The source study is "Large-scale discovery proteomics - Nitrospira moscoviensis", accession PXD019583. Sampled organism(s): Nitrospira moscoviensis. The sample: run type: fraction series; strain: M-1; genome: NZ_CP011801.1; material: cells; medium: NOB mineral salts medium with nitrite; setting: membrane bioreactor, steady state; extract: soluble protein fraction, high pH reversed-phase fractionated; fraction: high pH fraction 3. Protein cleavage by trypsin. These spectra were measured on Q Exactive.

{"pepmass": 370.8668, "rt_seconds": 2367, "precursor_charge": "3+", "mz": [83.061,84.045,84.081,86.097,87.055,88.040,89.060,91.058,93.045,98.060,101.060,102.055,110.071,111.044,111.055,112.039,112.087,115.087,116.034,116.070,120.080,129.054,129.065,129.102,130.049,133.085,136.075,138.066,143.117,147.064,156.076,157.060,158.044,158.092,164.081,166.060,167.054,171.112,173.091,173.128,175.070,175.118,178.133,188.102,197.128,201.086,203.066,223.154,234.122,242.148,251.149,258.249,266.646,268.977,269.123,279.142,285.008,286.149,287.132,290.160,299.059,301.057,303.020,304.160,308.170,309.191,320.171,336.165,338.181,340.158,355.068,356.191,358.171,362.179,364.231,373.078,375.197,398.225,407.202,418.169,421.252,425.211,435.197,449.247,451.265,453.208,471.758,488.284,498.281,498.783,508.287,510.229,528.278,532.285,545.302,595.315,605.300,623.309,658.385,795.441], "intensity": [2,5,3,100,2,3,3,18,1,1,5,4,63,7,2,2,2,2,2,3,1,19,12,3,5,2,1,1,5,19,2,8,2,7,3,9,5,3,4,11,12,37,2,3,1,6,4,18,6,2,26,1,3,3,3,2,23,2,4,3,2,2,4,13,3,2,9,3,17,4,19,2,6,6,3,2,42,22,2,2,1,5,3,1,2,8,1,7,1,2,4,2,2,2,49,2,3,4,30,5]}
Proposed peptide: N[+0.9840]SIHIGIAER
Assignment confidence: almost certain
Formula: C47H79N15O16
Monoisotopic mass: 1109.5829 Da
Precursor mass error: -3.9 ppm
Backbone bonds with an ion: 9 of 9
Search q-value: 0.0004
Stretches of unproven order: none
Ion assignments: {"y1": 175.118, "y2": 304.160, "y3": 375.197, "y3++": 188.102, "y4": 488.284, "y5": 545.302, "y6": 658.385, "y7": 795.441, "y7++": 398.225, "y9++": 498.281, "b2": 203.066, "b4": 453.208, "b6": 623.309, "y1-NH3": 158.092, "y2-H2O": 286.149, "y2-NH3": 287.132, "y3-NH3": 358.171, "y5-NH3": 528.278, "b4-H2O": 435.197, "b6-H2O": 605.300, "a1": 88.040, "a2": 175.070, "a4": 425.211, "a6": 595.315, "int(IG-CO)": 143.117, "int(IG)": 171.112, "int(AE-CO)": 173.091, "int(AE)": 201.086, "int(IH-CO)": 223.154, "int(GIA)": 242.148, "int(IH)": 251.149, "int(HIG)": 308.170, "int(SIH-H2O)": 320.171, "int(SIH)": 338.181, "int(IHI)": 364.231, "int(IHIG)": 421.252, "int(SIHI)": 451.265, "immonium E-H2O": 84.045, "immonium L/I": 86.097, "immonium E": 102.055, "immonium H": 110.071, "immonium R-NH3": 112.087}